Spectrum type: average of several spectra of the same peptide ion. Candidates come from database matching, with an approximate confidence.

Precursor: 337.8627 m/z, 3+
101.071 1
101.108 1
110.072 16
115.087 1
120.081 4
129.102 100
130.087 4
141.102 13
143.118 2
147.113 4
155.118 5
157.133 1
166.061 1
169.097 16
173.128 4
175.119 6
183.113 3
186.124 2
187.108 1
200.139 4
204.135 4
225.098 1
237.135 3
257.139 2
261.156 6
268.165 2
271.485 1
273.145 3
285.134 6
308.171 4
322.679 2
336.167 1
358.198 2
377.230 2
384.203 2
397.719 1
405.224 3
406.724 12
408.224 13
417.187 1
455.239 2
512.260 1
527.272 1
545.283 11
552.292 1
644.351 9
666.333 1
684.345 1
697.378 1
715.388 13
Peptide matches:
* AKPAVHFGGK, probability 99%
Modifications: none
Formula: C47H74N14O11
Calculated mass: 1010.5661 Da
Intensity explained: 75%
Backbone bonds with an ion: 8 of 9
Species: Escherichia coli
Order taken from the database: A1-K2
Identified fragments: 101.11 = imm(K), 110.07 = imm(H), 120.08 = imm(F), 129.10 = y1-18, 130.09 = y1-17, 147.11 = y1, 183.11 = b2-17, 186.12 = y2-18, 187.11 = y2-17, 200.14 = b2, 204.14 = y2, 261.16 = y3, 268.17 = internal PAV, 271.49 = y8(3+), 273.15 = y5(2+), 308.17 = internal AVH, 322.68 = y6(2+), 358.20 = y7(2+), 384.20 = internal VHF, 405.22 = internal PAVH, 406.72 = y8(2+), 408.22 = y4, 455.24 = internal AVHF, 545.28 = y5, 552.29 = internal PAVHF, 644.35 = y6, 715.39 = y7

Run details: Sample organism: Escherichia coli. The method of fragmentation was HCD.